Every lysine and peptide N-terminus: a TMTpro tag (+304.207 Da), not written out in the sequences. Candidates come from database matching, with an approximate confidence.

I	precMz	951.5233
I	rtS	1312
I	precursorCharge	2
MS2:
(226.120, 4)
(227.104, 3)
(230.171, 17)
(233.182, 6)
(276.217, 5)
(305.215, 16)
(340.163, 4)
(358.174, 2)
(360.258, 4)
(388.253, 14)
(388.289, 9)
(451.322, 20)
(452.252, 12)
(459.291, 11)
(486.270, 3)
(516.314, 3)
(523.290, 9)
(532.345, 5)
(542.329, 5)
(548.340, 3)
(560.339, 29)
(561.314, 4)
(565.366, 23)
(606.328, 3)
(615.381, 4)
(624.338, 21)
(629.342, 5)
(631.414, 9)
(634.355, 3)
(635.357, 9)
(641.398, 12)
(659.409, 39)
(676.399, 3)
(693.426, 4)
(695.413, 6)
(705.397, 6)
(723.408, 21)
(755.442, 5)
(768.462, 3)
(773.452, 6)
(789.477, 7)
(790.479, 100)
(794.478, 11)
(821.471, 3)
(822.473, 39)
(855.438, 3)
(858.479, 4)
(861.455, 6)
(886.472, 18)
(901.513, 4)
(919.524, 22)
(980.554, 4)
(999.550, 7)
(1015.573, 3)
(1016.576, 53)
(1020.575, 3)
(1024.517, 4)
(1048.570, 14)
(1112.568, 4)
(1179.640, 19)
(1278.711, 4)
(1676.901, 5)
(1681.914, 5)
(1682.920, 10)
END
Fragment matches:
226.120 internal-PQ
227.104 internal-PE
305.215 whole tag
340.163 internal-PQN
451.322 y1
452.252 b1
459.291 b2-CH4SO
523.290 b2
548.340 y2-NH3
560.339 b3-CH4SO
565.366 y2
606.328 b3-H2O
624.338 b3
659.409 b4-CH4SO
676.399 y3-NH3
693.426 y3
695.413 a4
705.397 b4-H2O
723.408 b4
773.452 y4-NH3
790.479 y4
822.473 b5-CH4SO
858.479 a5
886.472 b5
901.513 y5-H2O
919.524 y5
999.550 y6-NH3
1016.576 y6
1048.570 b7-CH4SO
1112.568 b7
1179.640 y7
1278.711 y8
ID: M(+15.99)ATVYPEPQNK
Reliability: 0.99
Alternatives: none
Theoretical neutral mass: 1901.0214 Da
Error: +5.6 ppm
Matched intensity: 74%
Protein: NADP-dependent malic enzyme (Me1, P06801)
Location: 526-536
Observed mass: 1901.032 Da
Residues the ladder does not order: none

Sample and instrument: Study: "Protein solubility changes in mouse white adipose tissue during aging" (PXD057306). The analysed material came from Mus musculus. Sample conditions: run type: fraction series; material: white adipose tissue; fraction: basic pH reverse phase fraction 26. Digested with trypsin. Spectra were recorded on Q Exactive HF using HCD fragmentation.